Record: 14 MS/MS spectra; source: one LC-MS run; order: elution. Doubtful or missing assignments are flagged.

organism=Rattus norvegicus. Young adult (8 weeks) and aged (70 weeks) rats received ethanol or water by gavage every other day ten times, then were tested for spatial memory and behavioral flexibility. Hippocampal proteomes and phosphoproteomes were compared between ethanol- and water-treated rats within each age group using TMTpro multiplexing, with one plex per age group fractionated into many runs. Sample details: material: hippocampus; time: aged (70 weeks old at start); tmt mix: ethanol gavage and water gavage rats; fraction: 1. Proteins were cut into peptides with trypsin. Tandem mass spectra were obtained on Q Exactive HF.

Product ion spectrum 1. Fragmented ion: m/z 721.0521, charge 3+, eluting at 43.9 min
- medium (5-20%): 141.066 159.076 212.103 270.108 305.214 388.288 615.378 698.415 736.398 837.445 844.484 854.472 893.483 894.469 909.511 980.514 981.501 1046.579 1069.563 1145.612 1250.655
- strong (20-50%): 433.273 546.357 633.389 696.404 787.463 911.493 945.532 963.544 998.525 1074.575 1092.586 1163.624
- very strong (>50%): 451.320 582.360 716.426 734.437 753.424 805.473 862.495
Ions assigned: {"y1": 451.320, "y2": 582.360, "y3": 696.404, "y4": 753.424, "y5": 854.472, "y6": 911.493, "y7": 998.525, "y8": 1069.563, "b1": 433.273, "b2": 546.357, "b3": 633.389, "b4": 734.437, "b5": 805.473, "b6": 862.495, "b7": 963.544, "b8": 1092.586, "b9": 1163.624, "b10": 1250.655, "y4-NH3": 736.398, "y5-NH3": 837.445, "y6-H2O": 893.483, "y6-NH3": 894.469, "y7-H2O": 980.514, "y7-NH3": 981.501, "b3-H2O": 615.378, "b4-H2O": 716.426, "b5-H2O": 787.463, "b6-H2O": 844.484, "b7-H2O": 945.532, "b8-H2O": 1074.575, "b9-H2O": 1145.612, "internal-GT-H2O": 141.066, "internal-GT": 159.076, "cleaved tag": 305.214}
Call: [TMTpro]-QISTAGTEASGTGNMK[TMTpro]
Assignment confidence: almost certain, 99%

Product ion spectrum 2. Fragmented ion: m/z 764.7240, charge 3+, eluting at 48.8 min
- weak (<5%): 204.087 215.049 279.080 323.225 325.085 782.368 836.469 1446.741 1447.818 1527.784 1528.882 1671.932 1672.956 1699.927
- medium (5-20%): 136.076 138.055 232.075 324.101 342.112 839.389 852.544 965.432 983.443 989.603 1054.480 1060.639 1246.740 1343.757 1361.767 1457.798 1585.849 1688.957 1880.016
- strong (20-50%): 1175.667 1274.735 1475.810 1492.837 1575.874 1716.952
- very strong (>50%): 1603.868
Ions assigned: {"y2": 342.112, "b2": 852.544, "b3": 989.603, "b4": 1060.639, "b5": 1175.667, "b6": 1274.735, "b7": 1361.767, "b8": 1475.810, "b9": 1603.868, "b10": 1716.952, "b11": 1880.016, "y2-H2O": 324.101, "b7-H2O": 1343.757, "b8-H2O": 1457.798, "b9-H2O": 1585.849, "b10-NH3": 1699.927, "a6": 1246.740, "a8": 1447.818, "a9": 1575.874, "a10": 1688.957, "internal-AC[Carbamidomethyl]": 232.075, "immonium Y": 136.076}
Call: [TMTpro]-K[TMTpro]DHADVSNQLYAC[Carbamidomethyl]Y
Assignment confidence: almost certain, 99%

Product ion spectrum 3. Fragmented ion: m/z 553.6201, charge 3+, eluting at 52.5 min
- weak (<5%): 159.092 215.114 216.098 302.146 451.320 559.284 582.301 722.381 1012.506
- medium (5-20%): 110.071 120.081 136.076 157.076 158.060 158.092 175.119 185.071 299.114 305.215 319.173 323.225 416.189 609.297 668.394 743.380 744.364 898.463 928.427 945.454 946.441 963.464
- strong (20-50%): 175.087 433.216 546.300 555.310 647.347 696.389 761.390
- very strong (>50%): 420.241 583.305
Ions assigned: {"y1": 175.119, "y3": 319.173, "y4": 433.216, "y5": 546.300, "y6": 647.347, "y7": 761.390, "y8": 963.464, "b1": 420.241, "b2": 583.305, "b3": 696.389, "b4": 898.463, "b5": 1012.506, "y1-NH3": 158.092, "y2-NH3": 215.114, "y3-NH3": 302.146, "y4-NH3": 416.189, "y7-H2O": 743.380, "y7-NH3": 744.364, "y8-H2O": 945.454, "y8-NH3": 946.441, "a2": 555.310, "a3": 668.394, "internal-NT": 216.098, "immonium Y": 136.076, "immonium W": 159.092, "cleaved tag": 305.215}
Call: [TMTpro]-DYIW[Oxidation]NTLNSGR
Assignment confidence: highly likely, 90%

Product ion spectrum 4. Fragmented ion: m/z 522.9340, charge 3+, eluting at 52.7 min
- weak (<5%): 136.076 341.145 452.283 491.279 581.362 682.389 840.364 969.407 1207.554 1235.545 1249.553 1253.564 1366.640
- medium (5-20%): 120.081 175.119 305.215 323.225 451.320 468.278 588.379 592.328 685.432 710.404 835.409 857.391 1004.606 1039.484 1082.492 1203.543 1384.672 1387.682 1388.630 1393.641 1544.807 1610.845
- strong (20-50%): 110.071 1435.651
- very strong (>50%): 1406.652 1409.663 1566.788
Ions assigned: {"y1": 175.119, "y7": 835.409, "b1": 468.278, "b2": 581.362, "y8-NH3": 969.407, "y9-NH3": 1082.492, "precursor": 1566.788, "immonium Y": 136.076, "cleaved tag": 305.215}
Call: [TMTpro]-YLEC[Carbamidomethyl]SALTQR, carrying a sodium ion in place of a proton (+21.982 Da) at an undetermined site
Assignment confidence: about even, 40%
Could also be: other (about even, 60%)

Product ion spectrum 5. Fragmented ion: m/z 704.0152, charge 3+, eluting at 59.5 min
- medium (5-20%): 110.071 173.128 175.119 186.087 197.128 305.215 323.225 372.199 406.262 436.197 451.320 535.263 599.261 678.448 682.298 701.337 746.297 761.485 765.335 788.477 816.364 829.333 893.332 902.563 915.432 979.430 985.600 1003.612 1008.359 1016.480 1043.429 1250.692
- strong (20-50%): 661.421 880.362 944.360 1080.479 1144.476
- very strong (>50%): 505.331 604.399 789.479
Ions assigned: {"y1": 175.119, "y4": 436.197, "y5": 599.261, "y7": 893.332, "y8": 1008.359, "b1": 406.262, "b2": 505.331, "b3": 604.399, "b4": 661.421, "b5": 789.479, "b6": 902.563, "b7": 1003.612, "y4-CH4SO": 372.199, "y5-CH4SO": 535.263, "y7-CH4SO": 829.333, "y8-CH4SO": 944.360, "y9-CH4SO": 1043.429, "y10-CH4SO": 1144.476, "b7-H2O": 985.600, "a5": 761.485, "internal-GQ": 186.087, "cleaved tag": 305.215}
Call: [TMTpro]-TVVGQITVDMM[Dioxidation]YGGM[Oxidation]R
Assignment confidence: about even, 50%
Could also be: [TMTpro]-TVVGQITVDM[Dioxidation]MYGGM[Oxidation]R (about even, 40%)
These differ only in where the modification sits.

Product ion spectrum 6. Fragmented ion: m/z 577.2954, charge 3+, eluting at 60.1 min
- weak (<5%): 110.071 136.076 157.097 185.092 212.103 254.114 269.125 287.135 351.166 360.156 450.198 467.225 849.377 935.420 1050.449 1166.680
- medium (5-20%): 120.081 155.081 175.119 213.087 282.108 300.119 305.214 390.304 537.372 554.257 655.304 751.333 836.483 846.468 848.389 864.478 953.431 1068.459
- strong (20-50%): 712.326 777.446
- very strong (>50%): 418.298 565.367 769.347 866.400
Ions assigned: {"y1": 175.119, "y3": 467.225, "y4": 554.257, "y5": 655.304, "y6": 712.326, "y7": 769.347, "y8": 866.400, "y9": 953.431, "y10": 1068.459, "b1": 418.298, "b2": 565.367, "b4": 777.446, "b5": 864.478, "y2-NH3": 287.135, "y3-NH3": 450.198, "y7-H2O": 751.333, "y8-H2O": 848.389, "y8-NH3": 849.377, "y9-H2O": 935.420, "y10-H2O": 1050.449, "b5-H2O": 846.468, "a1": 390.304, "a2": 537.372, "a5": 836.483, "internal-PG": 155.081, "internal-SP-CO": 157.097, "internal-SP": 185.092, "internal-PGG": 212.103, "internal-PD": 213.087, "internal-PDS-H2O": 282.108, "internal-PDS": 300.119, "internal-FPD": 360.156, "immonium F": 120.081, "immonium Y": 136.076, "cleaved tag": 305.214}
Call: [TMTpro]-IFPDSPGGTSYER
Assignment confidence: almost certain, 99%

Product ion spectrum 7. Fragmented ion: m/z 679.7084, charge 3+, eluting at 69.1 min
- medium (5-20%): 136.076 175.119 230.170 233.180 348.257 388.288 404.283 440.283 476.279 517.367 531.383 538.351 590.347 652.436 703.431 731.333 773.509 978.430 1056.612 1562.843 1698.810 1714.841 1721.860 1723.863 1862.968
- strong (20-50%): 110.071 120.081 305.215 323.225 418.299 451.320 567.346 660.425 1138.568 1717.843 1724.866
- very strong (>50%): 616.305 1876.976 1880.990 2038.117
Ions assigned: {"y1": 451.320, "b2": 476.279, "b8": 1138.568, "immonium Y": 136.076, "cleaved tag": 305.215}
Call: [TMTpro]-GNPTVEVDLYTAK[TMTpro] and a sodium ion in place of a proton (+21.982 Da), position not fixed by the fragments
Assignment confidence: less likely, 30%
Could also be: [TMTpro]-IIEISVSATNEASLER via the M+1 peak (less likely, 15%); other (about even, 55%)
The evidence is split between these peptides.

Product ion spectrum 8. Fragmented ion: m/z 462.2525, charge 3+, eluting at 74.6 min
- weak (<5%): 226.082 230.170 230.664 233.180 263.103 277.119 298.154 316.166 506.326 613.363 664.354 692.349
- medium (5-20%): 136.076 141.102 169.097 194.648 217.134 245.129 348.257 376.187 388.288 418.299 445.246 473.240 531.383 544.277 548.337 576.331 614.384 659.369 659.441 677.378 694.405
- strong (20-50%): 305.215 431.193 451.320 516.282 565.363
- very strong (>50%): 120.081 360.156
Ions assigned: {"y1": 451.320, "y2": 565.363, "y3": 694.405, "b2": 169.097, "b3": 316.166, "b4": 431.193, "b5": 544.277, "y2-NH3": 548.337, "y3-NH3": 677.378, "b3-H2O": 298.154, "a2": 141.102, "a5": 516.282, "internal-PF-CO": 217.134, "internal-PF": 245.129, "internal-FD": 263.103, "internal-FE": 277.119, "internal-PFD": 360.156, "internal-FDL": 376.187, "internal-PFDL": 473.240, "immonium F": 120.081, "cleaved tag": 305.215}
Call: APFDLFENK[TMTpro]
Assignment confidence: almost certain, 99%

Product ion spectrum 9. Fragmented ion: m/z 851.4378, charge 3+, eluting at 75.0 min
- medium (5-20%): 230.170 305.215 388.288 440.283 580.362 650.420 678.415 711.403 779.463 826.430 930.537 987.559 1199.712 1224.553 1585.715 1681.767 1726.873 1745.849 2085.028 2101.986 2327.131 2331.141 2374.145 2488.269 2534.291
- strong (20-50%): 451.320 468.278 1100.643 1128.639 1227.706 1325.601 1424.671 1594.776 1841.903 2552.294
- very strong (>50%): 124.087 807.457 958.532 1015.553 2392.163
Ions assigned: {"y1": 451.320, "y2": 580.362, "y3": 711.403, "y4": 826.430, "y7": 1224.553, "y8": 1325.601, "y12": 1745.849, "y15": 2085.028, "b1": 468.278, "b3": 678.415, "b4": 807.457, "b8": 1227.706, "b12": 1726.873, "b13": 1841.903, "b15": 2101.986, "a1": 440.283, "a3": 650.420, "a4": 779.463, "a8": 1199.712, "precursor": 2552.294, "cleaved tag": 305.215}
Call: [TMTpro]-YPIEHGIITN[Ammonia-loss]WDDMEK[TMTpro]
Assignment confidence: more likely than not, 70%
Could also be: other (less likely, 30%)

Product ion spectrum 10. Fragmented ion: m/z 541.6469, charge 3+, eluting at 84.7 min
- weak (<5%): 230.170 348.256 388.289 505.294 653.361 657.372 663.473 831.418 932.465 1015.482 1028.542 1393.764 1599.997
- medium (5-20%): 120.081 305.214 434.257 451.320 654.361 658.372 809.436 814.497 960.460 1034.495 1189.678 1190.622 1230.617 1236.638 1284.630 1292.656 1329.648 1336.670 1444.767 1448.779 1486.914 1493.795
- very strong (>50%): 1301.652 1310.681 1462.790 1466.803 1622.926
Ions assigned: {"y1": 451.320, "y3": 663.473, "y4": 814.497, "y7": 1189.678, "b1": 434.257, "b4": 809.436, "b5": 960.460, "a5": 932.465, "precursor": 1622.926, "immonium F": 120.081, "cleaved tag": 305.214}
Call: [TMTpro]-ELFDELVK[TMTpro] + a sodium ion in place of a proton (+21.982 Da) (site open)
Assignment confidence: about even, 40%
Could also be: other (about even, 60%)

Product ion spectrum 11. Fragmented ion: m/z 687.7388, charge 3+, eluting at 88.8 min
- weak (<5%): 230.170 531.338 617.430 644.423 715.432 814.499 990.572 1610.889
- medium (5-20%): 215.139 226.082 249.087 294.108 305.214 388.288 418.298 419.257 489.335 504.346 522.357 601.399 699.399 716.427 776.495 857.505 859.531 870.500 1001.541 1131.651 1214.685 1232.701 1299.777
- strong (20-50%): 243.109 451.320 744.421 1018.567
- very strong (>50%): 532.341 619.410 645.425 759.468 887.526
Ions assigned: {"y1": 451.320, "y2": 522.357, "y3": 619.410, "y4": 716.427, "b1": 419.257, "b2": 532.341, "b3": 645.425, "b4": 759.468, "b5": 887.526, "b6": 1018.567, "b7": 1131.651, "b8": 1232.701, "b12": 1610.889, "y3-H2O": 601.399, "y4-NH3": 699.399, "b5-NH3": 870.500, "b6-NH3": 1001.541, "b8-H2O": 1214.685, "a2": 504.346, "a3": 617.430, "a5": 859.531, "a6": 990.572, "internal-LT": 215.139, "internal-NQ": 243.109, "cleaved tag": 305.214}
Call: [TMTpro]-NLINQMLTIN[Ammonia-loss]PAK[TMTpro]
Assignment confidence: more likely than not, 75%
Could also be: other (less likely, 25%)

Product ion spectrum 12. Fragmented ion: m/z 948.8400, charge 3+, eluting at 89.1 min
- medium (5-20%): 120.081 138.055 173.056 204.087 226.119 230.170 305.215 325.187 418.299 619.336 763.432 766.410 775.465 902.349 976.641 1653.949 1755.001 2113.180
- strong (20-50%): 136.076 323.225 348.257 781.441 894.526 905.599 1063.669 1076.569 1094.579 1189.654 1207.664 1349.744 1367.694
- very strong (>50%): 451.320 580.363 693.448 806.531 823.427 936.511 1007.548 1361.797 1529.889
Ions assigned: {"y1": 451.320, "y2": 580.363, "y3": 693.448, "y4": 806.531, "y5": 905.599, "y6": 976.641, "y7": 1063.669, "b3": 619.336, "b4": 766.410, "b5": 823.427, "b6": 936.511, "b7": 1007.548, "b8": 1094.579, "b9": 1207.664, "b10": 1367.694, "b8-H2O": 1076.569, "b9-H2O": 1189.654, "internal-N[Deamidated]G": 173.056, "immonium F": 120.081, "cleaved tag": 305.215}
Call: [TMTpro]-QGEFGLASIC[Carbamidomethyl]N[Deamidated]GGGGASAVLIEK[TMTpro]
Assignment confidence: more likely than not, 75%
Could also be: other (less likely, 25%)

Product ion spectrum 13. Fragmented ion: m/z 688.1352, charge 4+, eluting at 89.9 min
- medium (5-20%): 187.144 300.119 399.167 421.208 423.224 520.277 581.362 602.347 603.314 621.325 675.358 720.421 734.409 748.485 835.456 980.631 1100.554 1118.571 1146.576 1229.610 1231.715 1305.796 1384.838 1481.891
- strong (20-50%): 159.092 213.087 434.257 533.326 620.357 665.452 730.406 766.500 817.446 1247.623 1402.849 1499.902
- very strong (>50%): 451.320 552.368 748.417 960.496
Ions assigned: {"y1": 451.320, "y2": 552.368, "y3": 665.452, "y4": 766.500, "y6": 980.631, "y9": 1305.796, "y10": 1402.849, "y11": 1499.902, "b1": 434.257, "b2": 533.326, "b3": 620.357, "b4": 748.417, "b6": 960.496, "b7": 1146.576, "b8": 1247.623, "y4-H2O": 748.485, "y10-H2O": 1384.838, "y11-H2O": 1481.891, "b3-H2O": 602.347, "b4-H2O": 730.406, "b8-H2O": 1229.610, "a4": 720.421, "internal-PD": 213.087, "internal-PDW": 399.167, "internal-PPPE": 421.208, "internal-PPEV": 423.224, "internal-PPPEV": 520.277, "internal-PPPEVT": 621.325, "immonium W": 159.092}
Call: [TMTpro]-EVSQPDWTPPPEVTLTLTK[TMTpro] via the M+3 peak
Assignment confidence: almost certain, 99%

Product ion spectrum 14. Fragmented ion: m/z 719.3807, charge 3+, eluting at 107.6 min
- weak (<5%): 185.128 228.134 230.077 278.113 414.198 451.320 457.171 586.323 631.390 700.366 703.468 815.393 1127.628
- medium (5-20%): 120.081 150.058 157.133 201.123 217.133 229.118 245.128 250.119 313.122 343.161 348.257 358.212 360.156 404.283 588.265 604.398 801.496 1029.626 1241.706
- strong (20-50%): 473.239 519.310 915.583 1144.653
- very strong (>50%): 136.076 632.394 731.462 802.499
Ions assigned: {"y1": 150.058, "y2": 313.122, "b1": 404.283, "b2": 519.310, "b3": 632.394, "b4": 731.462, "b5": 802.499, "b6": 915.583, "b7": 1029.626, "b8": 1144.653, "b9": 1241.706, "b8-NH3": 1127.628, "a3": 604.398, "a4": 703.468, "internal-AI-CO": 157.133, "internal-AI": 185.128, "internal-DI-CO": 201.123, "internal-PF-CO": 217.133, "internal-IN": 228.134, "internal-DI": 229.118, "internal-ND": 230.077, "internal-PF": 245.128, "internal-NY-CO": 250.119, "internal-NY": 278.113, "internal-IND": 343.161, "internal-PFI": 358.212, "internal-DPF": 360.156, "internal-AIND": 414.198, "internal-DPFI": 473.239, "internal-PFIDL": 586.323, "internal-PFIDLN": 700.366, "immonium F": 120.081, "immonium Y": 136.076}
Call: [TMTpro]-VDIVAINDPFIDLNYM
Assignment confidence: almost certain, 99%